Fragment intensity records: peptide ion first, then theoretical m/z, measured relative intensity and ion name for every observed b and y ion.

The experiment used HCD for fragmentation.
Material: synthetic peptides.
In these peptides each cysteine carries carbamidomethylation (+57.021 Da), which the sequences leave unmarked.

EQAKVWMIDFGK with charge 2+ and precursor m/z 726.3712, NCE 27
147.113/270 [y1]
204.134/380 [y2]
258.108/270 [b2]
329.146/200 [b3]
351.203/929 [y3]
457.241/100 [b4]
466.230/430 [y4]
556.309/350 [b5]
562.302/140 [y9^2+]
579.314/200 [y5]
597.821/210 [y10^2+]
661.850/230 [y11^2+]
710.354/370 [y6]
742.388/120 [b6]
873.429/40 [b7]
896.433/999 [y7]
986.513/130 [b8]
995.502/829 [y8]
1101.540/320 [b9]
1123.597/270 [y9]
1194.634/380 [y10]
1248.608/80 [b10]
1305.630/80 [b11]

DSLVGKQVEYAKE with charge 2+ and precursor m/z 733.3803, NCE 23
148.060/50 [y1]
203.066/70 [b2]
276.155/999 [y2]
316.150/729 [b3]
347.193/400 [y3]
415.219/450 [b4]
472.240/90 [b5]
478.756/80 [b9^2+]
497.764/50 [y8^2+]
510.256/400 [y4]
526.275/150 [y9^2+]
560.288/190 [b10^2+]
575.809/440 [y10^2+]
595.806/140 [b11^2+]
600.335/50 [b6]
632.351/340 [y11^2+]
639.298/200 [y5]
659.854/150 [b12^2+]
675.867/739 [y12^2+]
728.394/160 [b7]
738.367/210 [y6]
827.462/190 [b8]
866.425/280 [y7]
956.505/529 [b9]
994.520/110 [y8]
1051.542/979 [y9]
1119.568/300 [b10]
1150.610/180 [y10]
1190.605/779 [b11]

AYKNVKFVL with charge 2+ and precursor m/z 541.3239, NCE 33
132.102/670 [y1]
231.170/744 [y2]
235.108/521 [b2]
352.708/106 [b6^2+]
363.203/128 [b3]
378.239/64 [y3]
424.274/882 [y7^2+]
426.242/861 [b7^2+]
475.777/563 [b8^2+]
477.246/510 [b4]
505.805/287 [y8^2+]
506.334/606 [y4]
576.314/999 [b5]
605.402/223 [y5]
704.409/404 [b6]
719.445/553 [y6]
847.540/967 [y7]
851.477/617 [b7]
950.546/213 [b8]

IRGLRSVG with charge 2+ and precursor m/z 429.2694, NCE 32
175.108/80 [y2]
270.192/110 [b2]
298.703/340 [b5^2+]
327.214/60 [b3]
342.219/270 [b6^2+]
372.727/180 [y7^2+]
391.753/100 [b7^2+]
418.241/50 [y4]
440.298/80 [b4]
531.325/70 [y5]
588.346/999 [y6]

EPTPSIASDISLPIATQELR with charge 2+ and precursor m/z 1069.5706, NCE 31
175.119/70 [y1]
227.103/40 [b2]
288.203/100 [y2]
328.150/40 [b3]
417.246/40 [y3]
512.235/20 [b5]
545.304/60 [y4]
625.319/30 [b6]
646.352/120 [y5]
696.356/20 [b7]
717.389/160 [y6]
830.473/30 [y7]
898.415/20 [b9]
905.999/60 [y17^2+]
927.526/999 [y8]
1011.499/10 [b10]
1040.610/160 [y9]
1127.642/440 [y10]
1240.726/250 [y11]
1355.753/150 [y12]
1442.785/380 [y13]
1513.822/430 [y14]
1626.906/60 [y15]
1713.938/40 [y16]
1810.991/80 [y17]
1912.039/20 [y18]

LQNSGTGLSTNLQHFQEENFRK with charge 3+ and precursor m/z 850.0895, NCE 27
242.150/440 [b2]
356.193/90 [b3]
443.225/30 [b4]
564.325/30 [y4]
617.802/40 [y9^2+]
693.368/20 [y5]
738.373/40 [y11^2+]
771.400/30 [b8]
795.395/90 [y12^2+]
822.410/40 [y6]
845.918/70 [y13^2+]
889.434/260 [y14^2+]
945.977/110 [y15^2+]
950.469/60 [y7]
974.487/320 [y16^2+]
1025.011/160 [y17^2+]
1053.522/360 [y18^2+]
1097.038/350 [y19^2+]
1097.537/370 [y8]
1154.059/999 [y20^2+]
1234.596/120 [y9]
1475.739/30 [y11]
1690.830/30 [y13]

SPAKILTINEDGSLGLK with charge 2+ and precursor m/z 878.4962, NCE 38
147.113/400 [y1]
185.092/999 [b2]
256.129/789 [b3]
260.197/160 [y2]
317.218/509 [y3]
384.224/629 [b4]
430.302/410 [y4]
497.308/879 [b5]
517.334/190 [y5]
574.356/729 [y6]
610.392/210 [b6]
689.383/290 [y7]
711.440/40 [b7]
750.935/30 [y14^2+]
818.425/190 [y8]
932.468/549 [y9]
1045.552/310 [y10]
1146.600/420 [y11]
1259.684/539 [y12]
1372.768/210 [y13]